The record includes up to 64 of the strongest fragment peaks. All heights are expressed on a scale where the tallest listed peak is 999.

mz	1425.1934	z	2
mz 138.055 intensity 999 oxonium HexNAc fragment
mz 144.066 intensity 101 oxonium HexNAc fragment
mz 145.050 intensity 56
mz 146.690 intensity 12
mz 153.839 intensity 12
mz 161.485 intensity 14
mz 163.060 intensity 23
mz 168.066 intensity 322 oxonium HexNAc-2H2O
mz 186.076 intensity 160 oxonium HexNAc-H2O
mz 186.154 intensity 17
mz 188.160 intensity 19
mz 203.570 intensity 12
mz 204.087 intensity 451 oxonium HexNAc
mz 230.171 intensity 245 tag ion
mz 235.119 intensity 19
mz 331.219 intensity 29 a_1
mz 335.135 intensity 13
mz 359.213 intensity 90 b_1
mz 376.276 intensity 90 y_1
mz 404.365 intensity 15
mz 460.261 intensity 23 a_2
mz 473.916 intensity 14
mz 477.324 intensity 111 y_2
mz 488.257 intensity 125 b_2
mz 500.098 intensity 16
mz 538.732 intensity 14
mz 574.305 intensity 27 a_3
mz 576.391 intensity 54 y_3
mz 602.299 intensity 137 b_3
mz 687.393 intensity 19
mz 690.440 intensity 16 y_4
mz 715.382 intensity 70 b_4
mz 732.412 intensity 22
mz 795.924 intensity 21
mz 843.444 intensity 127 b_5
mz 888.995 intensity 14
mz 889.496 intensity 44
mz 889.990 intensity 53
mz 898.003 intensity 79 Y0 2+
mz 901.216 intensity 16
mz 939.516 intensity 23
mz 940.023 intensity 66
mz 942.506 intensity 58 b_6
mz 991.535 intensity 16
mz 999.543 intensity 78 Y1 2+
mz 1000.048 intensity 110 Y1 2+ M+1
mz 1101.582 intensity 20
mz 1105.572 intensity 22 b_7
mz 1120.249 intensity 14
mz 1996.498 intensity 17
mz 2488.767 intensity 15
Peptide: (tmt)-EENLQVYN(HexNAc2Hex4)VTK(tmt) (high)
Mods: a TMT 6/10/11-plex tag on the N-terminus, an N-glycan of composition HexNAc2Hex4 on N8 and a TMT 6/10/11-plex tag on K11; Precursor mass error: +3.3 ppm; Share of listed intensity explained: 85%; Backbone bonds with an ion: 10 of 10; Taxon: Mus musculus; Precursor neutral mass: 2848.372 Da

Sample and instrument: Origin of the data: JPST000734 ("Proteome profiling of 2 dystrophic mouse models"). Organism(s): Mus musculus. Conditions of this sample: strain: C57BL/6 background; material: tibialis anterior muscle; health: mixed: healthy and Duchenne muscular dystrophy models; time: 16 weeks of age; multiplexed genotypes: wild type, mdx, mdx52 (3 mice each); fraction: IEF fraction 46. Peptides were produced with trypsin as the protease. Fragment spectra were generated by HCD and measured on Q Exactive.